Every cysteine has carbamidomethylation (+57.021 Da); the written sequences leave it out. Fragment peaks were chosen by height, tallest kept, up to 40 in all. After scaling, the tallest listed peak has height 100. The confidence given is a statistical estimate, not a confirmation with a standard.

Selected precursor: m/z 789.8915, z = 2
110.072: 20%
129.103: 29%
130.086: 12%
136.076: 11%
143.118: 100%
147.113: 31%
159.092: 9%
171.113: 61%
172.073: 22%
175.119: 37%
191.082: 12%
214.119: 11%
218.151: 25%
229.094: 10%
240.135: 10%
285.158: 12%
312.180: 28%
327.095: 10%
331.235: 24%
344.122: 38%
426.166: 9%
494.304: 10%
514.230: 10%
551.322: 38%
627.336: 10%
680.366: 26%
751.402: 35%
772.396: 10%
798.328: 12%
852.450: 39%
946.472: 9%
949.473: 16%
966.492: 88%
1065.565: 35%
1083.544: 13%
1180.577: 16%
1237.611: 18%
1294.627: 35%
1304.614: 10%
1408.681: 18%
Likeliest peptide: AVNGGDVNTAEGYLAK
Assignment confidence: 99%
Mods: none
Molecular formula: C67H107N19O25
Monoisotopic mass: 1577.7686 Da
Precursor mass error: -0.1 ppm
Share of listed intensity explained: 79%
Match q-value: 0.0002
Protein: histidine kinase (SRIMR7_12860, A0ABY3YZW9)
Location: 309-324
Taxon: Streptomyces rimosus
Precursor neutral mass: 1577.768 Da
Marked peaks:
147.113,y1
218.151,y2
331.235,y3
494.304,y4
551.322,y5
680.366,y6
751.402,y7
852.450,y8
966.492,y9
1065.565,y10
1180.577,y11
1237.611,y12
1294.627,y13
1408.681,y14
171.113,b2
285.158,b3
514.230,b6
129.103,y1-H2O
130.086,y1-NH3
949.473,y9-NH3
143.118,a2
172.073,int. NG
214.119,int. VN
229.094,int. NGG
344.122,int. NGGD
136.076,immonium Y

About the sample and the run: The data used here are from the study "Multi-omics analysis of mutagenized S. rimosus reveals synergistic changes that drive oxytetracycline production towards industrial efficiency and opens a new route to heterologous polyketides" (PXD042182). Sample source (organism): Streptomyces rimosus subsp. rimosus. Sample conditions: material: cells. Protein cleavage by trypsin. Analysis was carried out on Q Exactive HF. Charge deconvolution was applied to those fragments whose charge was readable.